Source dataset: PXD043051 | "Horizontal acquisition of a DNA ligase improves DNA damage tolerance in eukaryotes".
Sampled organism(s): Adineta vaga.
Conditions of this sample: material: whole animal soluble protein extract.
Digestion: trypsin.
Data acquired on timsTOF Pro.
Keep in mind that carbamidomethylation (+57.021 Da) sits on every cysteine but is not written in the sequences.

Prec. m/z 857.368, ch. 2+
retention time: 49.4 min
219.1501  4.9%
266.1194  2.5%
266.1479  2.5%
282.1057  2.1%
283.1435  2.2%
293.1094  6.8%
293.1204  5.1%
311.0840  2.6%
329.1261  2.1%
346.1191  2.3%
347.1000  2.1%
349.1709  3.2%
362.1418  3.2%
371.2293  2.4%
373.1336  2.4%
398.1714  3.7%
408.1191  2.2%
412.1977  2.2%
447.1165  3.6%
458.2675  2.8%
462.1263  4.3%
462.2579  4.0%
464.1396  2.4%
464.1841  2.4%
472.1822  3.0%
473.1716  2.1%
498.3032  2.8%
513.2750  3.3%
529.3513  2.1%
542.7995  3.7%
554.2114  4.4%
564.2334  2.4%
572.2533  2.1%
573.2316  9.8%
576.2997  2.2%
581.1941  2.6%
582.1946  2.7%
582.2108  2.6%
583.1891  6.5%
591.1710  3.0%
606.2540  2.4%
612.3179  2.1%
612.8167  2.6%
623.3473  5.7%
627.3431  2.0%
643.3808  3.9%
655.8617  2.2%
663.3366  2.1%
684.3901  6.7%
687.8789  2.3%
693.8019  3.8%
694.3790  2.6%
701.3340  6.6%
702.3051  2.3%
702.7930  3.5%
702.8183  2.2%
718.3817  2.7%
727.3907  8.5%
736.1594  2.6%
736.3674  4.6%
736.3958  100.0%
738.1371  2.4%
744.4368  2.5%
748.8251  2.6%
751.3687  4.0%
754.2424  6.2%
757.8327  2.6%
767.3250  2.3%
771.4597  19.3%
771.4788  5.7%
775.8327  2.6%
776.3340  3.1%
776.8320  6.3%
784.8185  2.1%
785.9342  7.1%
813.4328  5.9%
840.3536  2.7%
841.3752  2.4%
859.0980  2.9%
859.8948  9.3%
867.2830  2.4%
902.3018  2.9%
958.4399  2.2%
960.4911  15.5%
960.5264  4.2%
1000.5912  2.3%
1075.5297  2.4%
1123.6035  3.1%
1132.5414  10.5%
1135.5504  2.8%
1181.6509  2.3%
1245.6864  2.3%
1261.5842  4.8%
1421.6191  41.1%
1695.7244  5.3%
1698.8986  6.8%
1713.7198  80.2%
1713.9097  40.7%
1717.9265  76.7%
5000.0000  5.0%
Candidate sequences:
- YECEGDFEWTHLK [0.99]
Measured neutral mass: 1712.721 Da
Fragment assignments:
- precursor, 1713.7198
- y11, 1421.6191
- y7, 960.4911
- y9, 1132.5414
- b2, 293.1094
- y5, 684.3901
- b6, 754.2424
- y6, 813.4328
- y10, 1261.5842
- y11-NH3(2+), 702.7930
- y12(2+) isotope, 776.3340
- y4, 498.3032
- b4, 582.1946
- y12(2+), 775.8327
- y8, 1075.5297
- y12-NH3(2+), 767.3250
- y11-H2O(2+), 702.3051